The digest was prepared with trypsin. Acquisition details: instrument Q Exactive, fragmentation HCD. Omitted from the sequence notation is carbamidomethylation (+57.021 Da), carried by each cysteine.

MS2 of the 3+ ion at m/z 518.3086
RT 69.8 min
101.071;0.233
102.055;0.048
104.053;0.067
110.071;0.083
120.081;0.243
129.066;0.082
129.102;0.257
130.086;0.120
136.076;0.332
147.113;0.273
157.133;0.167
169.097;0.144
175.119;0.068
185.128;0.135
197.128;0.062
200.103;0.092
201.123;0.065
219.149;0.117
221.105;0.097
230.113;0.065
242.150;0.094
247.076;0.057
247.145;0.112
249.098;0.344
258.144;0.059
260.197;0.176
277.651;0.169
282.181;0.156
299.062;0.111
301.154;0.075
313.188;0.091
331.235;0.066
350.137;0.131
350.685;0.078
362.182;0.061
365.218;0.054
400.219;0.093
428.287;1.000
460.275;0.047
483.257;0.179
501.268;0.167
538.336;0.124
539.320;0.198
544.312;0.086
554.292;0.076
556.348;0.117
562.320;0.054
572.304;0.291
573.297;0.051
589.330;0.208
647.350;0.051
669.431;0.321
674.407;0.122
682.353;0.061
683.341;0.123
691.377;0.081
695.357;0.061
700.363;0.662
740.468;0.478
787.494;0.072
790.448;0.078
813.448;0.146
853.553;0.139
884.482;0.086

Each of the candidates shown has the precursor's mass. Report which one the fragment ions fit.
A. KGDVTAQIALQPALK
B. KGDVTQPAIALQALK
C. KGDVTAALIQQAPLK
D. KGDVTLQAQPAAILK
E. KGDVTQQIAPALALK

Option A, KGDVTAQIALQPALK.

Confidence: 0.99
Ions assigned: 101.071 [Q immonium], 129.102 [y1-H2O], 130.086 [y1-NH3], 147.113 [y1], 157.133 [int(IA-CO)], 169.097 [b2-NH3], 185.128 [int(IA)], 200.103 [int(AQ)], 201.123 [int(VT)], 242.150 [int(QI)], 260.197 [y2], 277.651 [b6-H2O^2], 282.181 [int(PAL)], 301.154 [b3], 313.188 [int(AQI)], 331.235 [y3], 350.685 [b7^2], 400.219 [b4], 428.287 [y4], 483.257 [b5-H2O], 501.268 [b5], 539.320 [y5-NH3], 544.312 [a6], 554.292 [b6-H2O], 556.348 [y5], 572.304 [b6], 669.431 [y6], 682.353 [b7-H2O], 683.341 [b7-NH3], 700.363 [b7], 740.468 [y7], 813.448 [b8], 853.553 [y8], 884.482 [b9]